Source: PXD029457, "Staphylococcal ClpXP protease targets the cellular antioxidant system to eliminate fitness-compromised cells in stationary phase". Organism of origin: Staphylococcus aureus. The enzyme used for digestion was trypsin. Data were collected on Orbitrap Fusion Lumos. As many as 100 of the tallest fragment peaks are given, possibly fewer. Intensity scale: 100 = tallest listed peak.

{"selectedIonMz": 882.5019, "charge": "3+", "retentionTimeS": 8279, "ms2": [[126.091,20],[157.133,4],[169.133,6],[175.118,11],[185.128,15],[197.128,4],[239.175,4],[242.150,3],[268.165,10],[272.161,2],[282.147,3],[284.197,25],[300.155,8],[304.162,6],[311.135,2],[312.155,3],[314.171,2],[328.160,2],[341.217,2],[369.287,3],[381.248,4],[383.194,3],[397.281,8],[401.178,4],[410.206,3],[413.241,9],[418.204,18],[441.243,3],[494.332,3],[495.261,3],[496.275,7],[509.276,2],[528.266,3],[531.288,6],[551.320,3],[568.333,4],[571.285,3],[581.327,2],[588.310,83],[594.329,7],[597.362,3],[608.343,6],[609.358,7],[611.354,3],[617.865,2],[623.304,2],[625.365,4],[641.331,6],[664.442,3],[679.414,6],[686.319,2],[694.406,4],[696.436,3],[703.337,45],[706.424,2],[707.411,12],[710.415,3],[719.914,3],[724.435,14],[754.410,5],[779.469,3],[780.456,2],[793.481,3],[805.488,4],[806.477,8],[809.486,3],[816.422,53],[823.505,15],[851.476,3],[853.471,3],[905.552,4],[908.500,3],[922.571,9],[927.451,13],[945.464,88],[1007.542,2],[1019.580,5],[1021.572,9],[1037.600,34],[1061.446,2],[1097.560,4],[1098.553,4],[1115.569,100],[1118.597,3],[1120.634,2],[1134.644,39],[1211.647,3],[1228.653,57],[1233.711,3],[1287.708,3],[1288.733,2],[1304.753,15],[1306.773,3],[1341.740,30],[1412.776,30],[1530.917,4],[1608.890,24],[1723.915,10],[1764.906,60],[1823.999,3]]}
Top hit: LAVIGNGVVVDPVALLK[Acetyl]ELDGLNER
Estimated probability: 0.90
PTMs: acetylation on K17
Elemental formula: C118H201N31O37
Monoisotopic mass: 2644.4800 Da
Explained intensity: 82%
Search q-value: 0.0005
Protein match: Adenylosuccinate synthetase (purA, P65884)
Protein positions: 65-89
Protein's organism: Staphylococcus aureus
Precursor neutral mass: 2644.484 Da
Order taken from the database: L1-A2, G5-G7
Annotated peaks: 126.09: K(ac)-NH3 immonium; 157.13: a(2); 169.13: int(PV-CO); 175.12: y(1); 185.13: b(2); 197.13: int(PV); 268.17: int(PVA); 272.16: int(K[Acetyl]E-CO); 282.15: int(K[Acetyl]E-H2O); 284.20: b(3); 300.16: int(K[Acetyl]E); 304.16: y(2); 312.16: int(VDP); 314.17: int(VVD); 328.16: int(GNGV); 341.22: int(AVIG); 369.29: a(4); 381.25: int(PVAL); 383.19: int(DPVA); 397.28: b(4); 401.18: y(3)-NH3; 413.24: int(LK[Acetyl]E); 418.20: y(3); 494.33: int(PVALL); 528.27: int(K[Acetyl]ELD); 531.29: y(4); 551.32: b(6)-NH3; 571.29: y(5)-NH3; 588.31: y(5); 608.34: b(7)-NH3; 625.37: b(7); 664.44: int(PVALLK[Acetyl]); 696.44: a(8); 703.34: y(6); 706.42: b(8)-H2O; 707.41: b(8)-NH3; 724.44: b(8); 805.49: b(9)-H2O; 806.48: b(9)-NH3; 816.42: y(7); 823.51: b(9); 905.55: b(10)-NH3; 922.57: b(10); 927.45: y(8)-H2O; 945.46: y(8); 1019.58: b(11)-H2O; 1037.60: b(11); 1097.56: y(9)-H2O; 1115.57: y(9); 1134.64: b(12); 1228.65: y(10); 1233.71: b(13); 1304.75: b(14); 1341.74: y(11); 1412.78: y(12); 1530.92: b(16); 1608.89: y(14); 1723.92: y(15)